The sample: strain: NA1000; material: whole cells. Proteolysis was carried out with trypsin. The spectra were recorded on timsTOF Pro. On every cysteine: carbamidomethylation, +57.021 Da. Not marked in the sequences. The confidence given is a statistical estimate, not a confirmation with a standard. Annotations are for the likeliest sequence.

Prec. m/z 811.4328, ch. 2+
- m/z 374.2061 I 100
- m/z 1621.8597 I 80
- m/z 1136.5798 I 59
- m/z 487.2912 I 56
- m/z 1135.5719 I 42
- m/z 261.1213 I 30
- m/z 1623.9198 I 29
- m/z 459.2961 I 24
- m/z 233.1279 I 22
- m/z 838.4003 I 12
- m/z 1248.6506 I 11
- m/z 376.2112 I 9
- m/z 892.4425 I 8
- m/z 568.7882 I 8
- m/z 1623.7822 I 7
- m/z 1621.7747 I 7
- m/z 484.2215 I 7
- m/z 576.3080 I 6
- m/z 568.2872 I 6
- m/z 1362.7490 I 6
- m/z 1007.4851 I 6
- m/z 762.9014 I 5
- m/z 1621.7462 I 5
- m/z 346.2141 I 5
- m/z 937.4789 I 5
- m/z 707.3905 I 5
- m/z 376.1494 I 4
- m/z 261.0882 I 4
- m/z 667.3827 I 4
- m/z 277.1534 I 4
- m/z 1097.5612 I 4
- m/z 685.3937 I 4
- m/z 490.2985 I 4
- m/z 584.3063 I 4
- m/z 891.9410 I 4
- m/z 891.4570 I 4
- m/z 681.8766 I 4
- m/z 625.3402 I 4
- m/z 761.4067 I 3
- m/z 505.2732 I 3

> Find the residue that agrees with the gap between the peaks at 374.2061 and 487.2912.
Taking the difference yields 113.0851, in agreement with leucine or isoleucine (L/I), residue mass 113.0841.

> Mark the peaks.
y4 (505.27), y5 (576.31), y7 (838.40), y8 (937.48), y10 (1135.57), y10++ (568.29), y11 (1248.65), y13++ (762.90), b2 (261.12), b3 (374.21), b4 (487.29), b6 (685.39), b6-H2O (667.38), a2 (233.13), a3 (346.21), a4 (459.30), p (1621.86), YL internal (277.15), y10++ 13C (568.79), y10 13C (1136.58)

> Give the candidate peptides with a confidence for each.
PYLLPTVFDASDRK (99%)

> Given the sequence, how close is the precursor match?
m/z calculated: 811.4329. Resulting error: -0.1 ppm.